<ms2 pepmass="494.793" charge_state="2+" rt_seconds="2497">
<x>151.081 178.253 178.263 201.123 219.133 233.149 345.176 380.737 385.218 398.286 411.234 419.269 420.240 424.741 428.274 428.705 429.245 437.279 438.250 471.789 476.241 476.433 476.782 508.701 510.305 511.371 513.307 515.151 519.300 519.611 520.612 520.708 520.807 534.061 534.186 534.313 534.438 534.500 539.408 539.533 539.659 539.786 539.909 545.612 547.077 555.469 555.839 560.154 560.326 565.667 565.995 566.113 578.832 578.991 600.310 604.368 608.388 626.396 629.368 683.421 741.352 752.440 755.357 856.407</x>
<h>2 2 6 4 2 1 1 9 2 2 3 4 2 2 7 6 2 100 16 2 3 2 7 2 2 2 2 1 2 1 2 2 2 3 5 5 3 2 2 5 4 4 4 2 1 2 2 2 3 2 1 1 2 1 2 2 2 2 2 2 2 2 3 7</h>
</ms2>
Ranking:
1. DLRKLGSSL, firm, 99%
Backbone bonds with an ion: 8 of 8
Order not fixed by the main ion series: none
Annotated peaks:
| m/z | ion |
|---|---|
| 201.123 | a2 |
| 219.133 | y2 |
| 345.176 | y4-H2O |
| 380.737 | y7++ |
| 385.218 | b3 |
| 398.286 | int. LRK |
| 420.240 | b8-H2O++ |
| 428.274 | y8-H2O++ |
| 429.245 | b8++ |
| 437.279 | y8++ |
| 511.371 | int. LRKL |
| 513.307 | b4 |
| 604.368 | y6 |
| 608.388 | b5-H2O |
| 626.396 | b5 |
| 683.421 | b6 |
| 752.440 | b7-H2O |

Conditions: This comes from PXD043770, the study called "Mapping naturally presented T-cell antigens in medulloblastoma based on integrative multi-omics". Organism: Homo sapiens. Experimental condition: material: brain tumor tissue; clinical group: medulloblastoma; extract: HLA class I immunoprecipitation (W6/32). No protease was added before measurement. MS/MS on Orbitrap Fusion Lumos, fragmentation by CID.